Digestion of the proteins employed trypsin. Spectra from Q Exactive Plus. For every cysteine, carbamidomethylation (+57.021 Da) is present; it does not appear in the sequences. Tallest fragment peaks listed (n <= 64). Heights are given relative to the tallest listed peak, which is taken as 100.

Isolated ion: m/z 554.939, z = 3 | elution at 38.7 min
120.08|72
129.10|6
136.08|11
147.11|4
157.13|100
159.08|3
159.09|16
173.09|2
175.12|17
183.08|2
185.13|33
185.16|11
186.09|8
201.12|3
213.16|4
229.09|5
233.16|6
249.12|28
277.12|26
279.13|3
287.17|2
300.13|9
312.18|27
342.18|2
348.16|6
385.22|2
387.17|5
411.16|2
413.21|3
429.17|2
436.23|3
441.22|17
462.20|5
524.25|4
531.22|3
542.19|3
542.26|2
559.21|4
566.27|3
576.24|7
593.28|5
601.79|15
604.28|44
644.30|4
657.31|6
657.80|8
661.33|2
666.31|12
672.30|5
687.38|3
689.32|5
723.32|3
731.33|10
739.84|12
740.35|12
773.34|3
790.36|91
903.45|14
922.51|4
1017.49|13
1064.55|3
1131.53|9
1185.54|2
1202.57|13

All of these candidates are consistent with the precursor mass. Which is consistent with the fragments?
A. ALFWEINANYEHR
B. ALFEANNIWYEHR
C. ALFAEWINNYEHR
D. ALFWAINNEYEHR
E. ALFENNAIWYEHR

B
b and y ions matched in the spectrum: 7 for A, 14 for B, 9 for C, 7 for D and 12 for E.

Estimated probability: 0.99
Labelled peaks: immonium F at 120.08, immonium Y at 136.08, a2 at 157.13, immonium W at 159.09, y1 at 175.12, b2 at 185.13, internal-AN at 186.09, internal-NN at 229.09, internal-FE-28 at 249.12, internal-FE at 277.12, internal-ANN at 300.13, y2 at 312.18, internal-NNI at 342.18, internal-FEA at 348.16, y5-17^2 at 387.17, internal-ANNI at 413.21, internal-EANN at 429.17, y3 at 441.22, internal-FEAN at 462.20, y8^2 at 566.27, y9-17^2 at 593.28, y9^2 at 601.79, y4 at 604.28, y10-18^2 at 657.31, y10-17^2 at 657.80, y10^2 at 666.31, y11-17^2 at 731.33, y11^2 at 739.84, y11^2 13C at 740.35, y5-17 at 773.34, y5 at 790.36, y6 at 903.45, y7 at 1017.49, y8 at 1131.53, y9-17 at 1185.54, y9 at 1202.57